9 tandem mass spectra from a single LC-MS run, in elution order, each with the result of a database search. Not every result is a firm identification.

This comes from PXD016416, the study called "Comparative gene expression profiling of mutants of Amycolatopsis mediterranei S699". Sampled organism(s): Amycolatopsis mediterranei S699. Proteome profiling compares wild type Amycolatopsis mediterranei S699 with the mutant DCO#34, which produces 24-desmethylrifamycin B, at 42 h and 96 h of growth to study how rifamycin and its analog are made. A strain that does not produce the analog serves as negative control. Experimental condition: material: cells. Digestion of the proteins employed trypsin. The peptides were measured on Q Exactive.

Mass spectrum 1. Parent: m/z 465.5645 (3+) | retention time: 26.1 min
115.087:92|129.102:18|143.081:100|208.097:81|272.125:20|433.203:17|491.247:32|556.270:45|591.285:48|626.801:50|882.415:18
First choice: AAAAEVQEQH[Carbamidomethyl]QR
Confidence in the match: very low, 25%
Not ruled out: AAAAEVQE[Carbamidomethyl]QHQR (very low, 15%)
The doubt is over which residue is modified.
Measured neutral mass: 1393.672 Da
Fragment matches under the best match: 115.087: a2, 143.081: b2, 272.125: internal-AAE, 433.203: y6-17^2, 491.247: y7^2, 591.285: y9^2, 626.801: y10^2, 882.415: y6

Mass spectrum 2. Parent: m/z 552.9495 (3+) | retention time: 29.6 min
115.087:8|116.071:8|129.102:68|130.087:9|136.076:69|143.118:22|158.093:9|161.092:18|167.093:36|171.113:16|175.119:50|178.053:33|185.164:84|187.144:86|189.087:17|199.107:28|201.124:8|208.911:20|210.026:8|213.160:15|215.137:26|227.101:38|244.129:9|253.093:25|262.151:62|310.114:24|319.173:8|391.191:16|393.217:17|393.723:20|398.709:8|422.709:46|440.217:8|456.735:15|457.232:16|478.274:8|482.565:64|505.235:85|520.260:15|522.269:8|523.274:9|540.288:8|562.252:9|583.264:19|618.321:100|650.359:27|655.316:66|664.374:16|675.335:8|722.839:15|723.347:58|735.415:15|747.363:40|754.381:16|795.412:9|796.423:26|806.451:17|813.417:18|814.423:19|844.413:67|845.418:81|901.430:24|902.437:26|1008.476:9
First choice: VLH[Carbamidomethyl]DKYPELNESR
Confidence in the match: low, 45%
Not ruled out: VLHD[Carbamidomethyl]KYPELNESR (very low, 30%)
The doubt is over which residue is modified.
Measured neutral mass: 1655.827 Da
Fragment matches under the best match: 136.076: Y immonium, 158.093: y1-17, 175.119: y1, 185.164: a2, 199.107: internal-PE-28, 213.160: b2, 227.101: internal-PE, 244.129: internal-DK, 262.151: y2, 310.114: internal-H[Carbamidomethyl]D, 391.191: y3, 398.709: b6-17^2, 422.709: y7^2, 505.235: y4, 520.260: b8^2, 522.269: b4, 618.321: y5, 650.359: b5, 722.839: y11^2, 747.363: y6, 795.412: b6-18, 813.417: b6, 844.413: y7

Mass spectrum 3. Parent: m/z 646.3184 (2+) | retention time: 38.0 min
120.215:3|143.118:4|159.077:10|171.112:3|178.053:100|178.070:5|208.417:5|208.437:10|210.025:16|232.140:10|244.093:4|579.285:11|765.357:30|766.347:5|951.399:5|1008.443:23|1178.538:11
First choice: IGLGE[Carbamidomethyl]GEAFEGR
Confidence in the match: moderate, 70%
Measured neutral mass: 1290.622 Da
Fragment matches: 143.118: a2, 171.112: b2, 232.140: y2, 579.285: y5, 765.357: y7, 1008.443: y9, 1178.538: y11

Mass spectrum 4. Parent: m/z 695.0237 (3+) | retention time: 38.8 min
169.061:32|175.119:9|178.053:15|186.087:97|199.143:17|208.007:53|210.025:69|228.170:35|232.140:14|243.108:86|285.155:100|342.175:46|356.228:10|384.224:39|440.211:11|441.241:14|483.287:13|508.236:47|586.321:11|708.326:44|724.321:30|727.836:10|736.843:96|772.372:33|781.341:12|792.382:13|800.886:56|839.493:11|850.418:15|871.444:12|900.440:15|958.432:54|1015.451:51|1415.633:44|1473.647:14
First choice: GQVVVKPGTTTPH[Carbamidomethyl]TDFEGR
Confidence in the match: low, 55%
Not ruled out: GQVVVKPGTTTPHTD[Carbamidomethyl]FEGR (very low, 10%); GQVVVKPGTTTPHTDFE[Carbamidomethyl]GR (very low, 10%)
The doubt is over which residue is modified.
Measured neutral mass: 2082.049 Da
Fragment matches under the best match: 169.061: b2-17, 175.119: y1, 186.087: b2, 199.143: internal-VV, 228.170: internal-VK, 232.140: y2, 285.155: b3, 356.228: a4, 384.224: b4, 483.287: b5, 508.236: y8^2, 724.321: y6, 727.836: y13-18^2, 736.843: y13^2, 792.382: y14-17^2, 800.886: y14^2, 850.418: y15^2, 1015.451: y8

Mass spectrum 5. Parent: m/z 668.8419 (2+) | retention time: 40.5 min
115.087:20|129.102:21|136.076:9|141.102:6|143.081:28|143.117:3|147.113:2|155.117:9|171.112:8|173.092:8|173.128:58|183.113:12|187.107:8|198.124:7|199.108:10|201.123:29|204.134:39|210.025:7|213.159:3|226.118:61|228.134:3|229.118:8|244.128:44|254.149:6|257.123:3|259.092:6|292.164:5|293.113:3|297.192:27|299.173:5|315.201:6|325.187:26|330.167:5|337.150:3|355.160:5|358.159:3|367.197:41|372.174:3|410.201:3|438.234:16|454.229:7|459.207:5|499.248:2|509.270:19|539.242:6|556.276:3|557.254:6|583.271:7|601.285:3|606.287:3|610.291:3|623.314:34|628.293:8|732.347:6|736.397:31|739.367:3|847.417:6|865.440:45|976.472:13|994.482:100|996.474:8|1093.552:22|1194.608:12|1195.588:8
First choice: no confident match
Measured neutral mass: 1335.669 Da

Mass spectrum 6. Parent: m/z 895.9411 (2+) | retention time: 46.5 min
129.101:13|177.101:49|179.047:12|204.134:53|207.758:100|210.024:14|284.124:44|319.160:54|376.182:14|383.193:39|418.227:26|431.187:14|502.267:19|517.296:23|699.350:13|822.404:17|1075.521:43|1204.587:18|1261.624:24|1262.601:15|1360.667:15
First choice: FPGEVSVSD[Carbamidomethyl]EGIVVDGK
Confidence in the match: very low, 35%
Not ruled out: FPGEVSVSDE[Carbamidomethyl]GIVVDGK (very low, 35%)
The doubt is over which residue is modified.
Measured neutral mass: 1789.868 Da
Fragment matches under the best match: 129.101: y1-18, 204.134: y2, 284.124: internal-PGE, 319.160: y3, 383.193: internal-PGEV, 418.227: y4, 431.187: b4, 517.296: y5, 822.404: y16^2, 1075.521: y10, 1261.624: y12

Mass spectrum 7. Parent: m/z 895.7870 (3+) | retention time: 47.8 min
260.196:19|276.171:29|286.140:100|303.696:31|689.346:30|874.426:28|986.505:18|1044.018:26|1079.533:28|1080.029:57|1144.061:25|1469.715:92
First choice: GDLLEAN[Deamidated]GGIFKPQGEAINAGAADDIK
Confidence in the match: high, 90%
Calculated monoisotopic mass: 2684.3293 Da | Organism: Amycolatopsis mediterranei | Measured neutral mass: 2684.339 Da
Fragment matches: 260.196: y2, 276.171: internal-FK, 286.140: b3, 689.346: y7, 874.426: y9, 986.505: y20^2, 1044.018: y21^2, 1079.533: y22^2, 1080.029: y22^2+i, 1144.061: y23^2, 1469.715: y15

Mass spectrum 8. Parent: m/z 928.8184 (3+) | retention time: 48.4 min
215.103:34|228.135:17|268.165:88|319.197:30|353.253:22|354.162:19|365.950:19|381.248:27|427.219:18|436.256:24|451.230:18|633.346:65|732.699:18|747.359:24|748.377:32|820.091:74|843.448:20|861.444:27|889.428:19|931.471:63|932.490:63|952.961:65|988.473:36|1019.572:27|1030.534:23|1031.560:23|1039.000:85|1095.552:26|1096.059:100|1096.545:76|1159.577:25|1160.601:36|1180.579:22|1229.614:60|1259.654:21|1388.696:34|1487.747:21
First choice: VDLPGILTAGAINTEAKQDEN[Deamidated]SGAVTAK
Confidence in the match: high, 85%
Calculated monoisotopic mass: 2783.4189 Da | Organism: Amycolatopsis mediterranei | Measured neutral mass: 2783.433 Da
Fragment matches: 215.103: b2, 228.135: internal-GAV, 268.165: internal-LPG, 319.197: y3, 381.248: internal-LPGI, 633.346: y7, 748.377: y8, 952.961: y19^2, 988.473: y20^2, 1039.000: y21^2, 1095.552: y22^2, 1180.579: y24^2

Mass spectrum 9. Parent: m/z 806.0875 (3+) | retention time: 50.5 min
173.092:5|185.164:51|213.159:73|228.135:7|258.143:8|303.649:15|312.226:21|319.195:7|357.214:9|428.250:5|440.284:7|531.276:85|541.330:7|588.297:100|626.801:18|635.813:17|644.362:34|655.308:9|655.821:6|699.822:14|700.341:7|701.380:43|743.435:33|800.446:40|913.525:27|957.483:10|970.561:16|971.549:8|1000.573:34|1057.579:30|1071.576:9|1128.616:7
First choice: IVVQTSEAEETTASGLVIPD[Carbamidomethyl]TAK
Confidence in the match: moderate, 70%
Measured neutral mass: 2415.241 Da
Fragment matches: 173.092: internal-TA, 185.164: a2, 213.159: b2, 228.135: internal-VQ, 258.143: internal-SGL, 312.226: b3, 319.195: y3, 428.250: internal-VVQT, 440.284: b4, 541.330: b5, 588.297: y5, 701.380: y6, 800.446: y7, 913.525: y8, 957.483: b9, 970.561: y9, 1057.579: y10, 1128.616: y11